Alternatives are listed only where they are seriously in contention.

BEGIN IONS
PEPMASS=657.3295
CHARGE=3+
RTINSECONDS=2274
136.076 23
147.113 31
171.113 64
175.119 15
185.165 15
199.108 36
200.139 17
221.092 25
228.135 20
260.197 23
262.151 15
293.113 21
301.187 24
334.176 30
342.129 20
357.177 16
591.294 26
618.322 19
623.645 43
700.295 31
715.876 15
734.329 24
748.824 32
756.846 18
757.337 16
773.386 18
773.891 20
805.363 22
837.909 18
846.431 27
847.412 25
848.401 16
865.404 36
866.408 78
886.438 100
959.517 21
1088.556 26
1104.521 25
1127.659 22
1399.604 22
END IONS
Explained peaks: y1 147.113, y2 260.197, y10 1127.659, y12^2 715.876, y13^2 773.386, y14^2 837.909, y15^2 886.438, y15^3 591.294, y16^3 623.645, b2 199.108, a2 171.113, int. PED 342.129, y13^2 M+1 773.891
Match: TPPEDC[Propionamide]EGPFRPAEILK
Confidence: tentative
Alternatives: none found
Precursor neutral mass: 1968.967 Da

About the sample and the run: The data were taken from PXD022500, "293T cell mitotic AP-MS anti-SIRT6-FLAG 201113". Material from Homo sapiens was analysed. The sample: strain: HEK293T; material: cells; treatment: paclitaxel (mitotic arrest); time: mitosis; medium: DMEM with 10% fetal bovine serum; extract: anti-FLAG immunoprecipitation, in-gel digest. Cleavage enzyme: trypsin. MS2 spectra: HCD, acquired on Q Exactive HF.